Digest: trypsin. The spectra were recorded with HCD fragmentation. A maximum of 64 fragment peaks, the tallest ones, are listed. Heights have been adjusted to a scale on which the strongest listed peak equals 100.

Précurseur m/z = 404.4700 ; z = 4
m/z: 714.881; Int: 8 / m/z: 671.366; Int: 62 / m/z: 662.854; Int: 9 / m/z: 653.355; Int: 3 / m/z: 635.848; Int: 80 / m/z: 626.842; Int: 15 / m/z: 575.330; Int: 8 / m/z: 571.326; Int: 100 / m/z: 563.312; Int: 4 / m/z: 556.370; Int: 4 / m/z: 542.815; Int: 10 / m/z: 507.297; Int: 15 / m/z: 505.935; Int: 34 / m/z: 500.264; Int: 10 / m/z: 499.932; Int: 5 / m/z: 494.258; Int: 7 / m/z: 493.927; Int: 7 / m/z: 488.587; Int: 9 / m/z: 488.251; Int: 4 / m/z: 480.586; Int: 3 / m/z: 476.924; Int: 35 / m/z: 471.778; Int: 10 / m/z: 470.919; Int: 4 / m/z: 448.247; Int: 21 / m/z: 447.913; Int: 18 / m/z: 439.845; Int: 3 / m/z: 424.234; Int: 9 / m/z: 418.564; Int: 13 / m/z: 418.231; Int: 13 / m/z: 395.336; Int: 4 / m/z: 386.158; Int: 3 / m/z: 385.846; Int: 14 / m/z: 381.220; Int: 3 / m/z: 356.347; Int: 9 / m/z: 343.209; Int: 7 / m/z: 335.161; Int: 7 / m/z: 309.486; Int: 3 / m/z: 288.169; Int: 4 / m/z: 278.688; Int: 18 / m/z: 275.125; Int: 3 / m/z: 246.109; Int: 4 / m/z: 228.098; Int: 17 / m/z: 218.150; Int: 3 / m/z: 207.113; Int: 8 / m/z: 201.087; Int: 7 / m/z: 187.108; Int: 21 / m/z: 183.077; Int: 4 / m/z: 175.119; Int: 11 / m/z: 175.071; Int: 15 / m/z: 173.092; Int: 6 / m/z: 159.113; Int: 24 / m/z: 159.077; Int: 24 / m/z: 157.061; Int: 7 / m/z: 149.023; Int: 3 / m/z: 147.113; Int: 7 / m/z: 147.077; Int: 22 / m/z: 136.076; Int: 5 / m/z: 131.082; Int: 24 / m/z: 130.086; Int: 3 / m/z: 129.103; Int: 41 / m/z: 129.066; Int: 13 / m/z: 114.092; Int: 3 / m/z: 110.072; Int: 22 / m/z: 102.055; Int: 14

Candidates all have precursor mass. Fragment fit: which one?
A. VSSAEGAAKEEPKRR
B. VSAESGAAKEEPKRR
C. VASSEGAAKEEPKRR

Option: A; peptide: VSSAEGAAKEEPKRR. Matched b and y ions by option: 17 for A, 13 for B and 12 for C.

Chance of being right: 0.99
Peak identities: {"175.119": "y(1)", "556.370": "y(4)", "278.688": "y(4)++", "343.209": "y(5)++", "471.778": "y(7)++", "507.297": "y(8)++", "542.815": "y(9)++", "571.326": "y(10)++", "381.220": "y(10)+++", "635.848": "y(11)++", "424.234": "y(11)+++", "671.366": "y(12)++", "447.913": "y(12)+++", "714.881": "y(13)++", "476.924": "y(13)+++", "505.935": "y(14)+++", "187.108": "b(2)", "626.842": "y(11)-H2O++", "662.854": "y(12)-NH3++", "159.113": "a(2)", "129.066": "int GA", "131.082": "int SA-CO", "147.077": "int SS-CO", "157.061": "int SS-H2O", "159.077": "int SA", "173.092": "int AE-CO", "175.071": "int SS", "183.077": "int AE-H2O", "201.087": "int AE", "228.098": "int SSA-H2O", "246.109": "int SSA", "102.055": "Imm-E", "448.247": "y(12)+++ M+1"}